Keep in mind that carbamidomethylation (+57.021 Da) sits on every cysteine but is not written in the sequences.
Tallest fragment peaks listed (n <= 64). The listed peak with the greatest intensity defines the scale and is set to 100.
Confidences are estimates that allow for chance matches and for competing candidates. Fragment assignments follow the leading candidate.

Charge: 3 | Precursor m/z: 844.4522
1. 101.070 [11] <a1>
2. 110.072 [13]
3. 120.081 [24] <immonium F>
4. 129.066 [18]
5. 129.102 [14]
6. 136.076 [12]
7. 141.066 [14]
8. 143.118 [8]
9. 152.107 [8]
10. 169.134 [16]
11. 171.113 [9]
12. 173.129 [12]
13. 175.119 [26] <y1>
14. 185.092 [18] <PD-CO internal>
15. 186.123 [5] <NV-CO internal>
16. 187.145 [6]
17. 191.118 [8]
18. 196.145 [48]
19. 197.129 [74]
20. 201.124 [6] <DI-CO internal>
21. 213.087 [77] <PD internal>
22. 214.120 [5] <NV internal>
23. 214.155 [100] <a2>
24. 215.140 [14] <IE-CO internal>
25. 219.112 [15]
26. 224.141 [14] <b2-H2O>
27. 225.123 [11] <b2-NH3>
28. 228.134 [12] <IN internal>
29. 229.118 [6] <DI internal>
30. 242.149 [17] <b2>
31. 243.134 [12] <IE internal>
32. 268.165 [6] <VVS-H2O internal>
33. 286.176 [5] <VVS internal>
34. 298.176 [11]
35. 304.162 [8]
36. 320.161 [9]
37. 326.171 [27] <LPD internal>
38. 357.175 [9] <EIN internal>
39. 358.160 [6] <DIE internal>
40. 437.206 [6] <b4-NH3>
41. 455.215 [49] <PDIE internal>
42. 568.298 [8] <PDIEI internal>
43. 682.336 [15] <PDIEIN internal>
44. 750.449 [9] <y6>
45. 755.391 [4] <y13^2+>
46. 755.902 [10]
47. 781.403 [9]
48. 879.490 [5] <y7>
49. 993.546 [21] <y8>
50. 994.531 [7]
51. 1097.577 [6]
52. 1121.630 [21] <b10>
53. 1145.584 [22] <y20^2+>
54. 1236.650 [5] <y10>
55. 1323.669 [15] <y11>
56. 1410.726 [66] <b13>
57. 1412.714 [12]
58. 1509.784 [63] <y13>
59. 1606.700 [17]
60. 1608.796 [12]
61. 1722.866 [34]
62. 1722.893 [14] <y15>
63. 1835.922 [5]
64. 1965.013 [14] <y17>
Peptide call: QLPDIEINVVSSDKNETTFIIR [98%]
Modifications: none; Molecular formula: C111H183N29O38; Calculated monoisotopic mass: 2530.3279 Da; Error: +2.7 ppm; Intensity explained: 64%; Protein: Peptidase S9 prolyl oligopeptidase active sitedomain-containing protein (TPE_2272, S6A4T1); Position in protein: 317-338; Order not fixed by the main ion series: Q1-L2, P3-I5, E6-I7, N8-V9, T17-I21

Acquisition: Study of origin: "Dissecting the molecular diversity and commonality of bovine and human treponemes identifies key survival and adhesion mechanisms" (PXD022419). The protease used was trypsin. Tandem mass spectra were obtained on Q Exactive.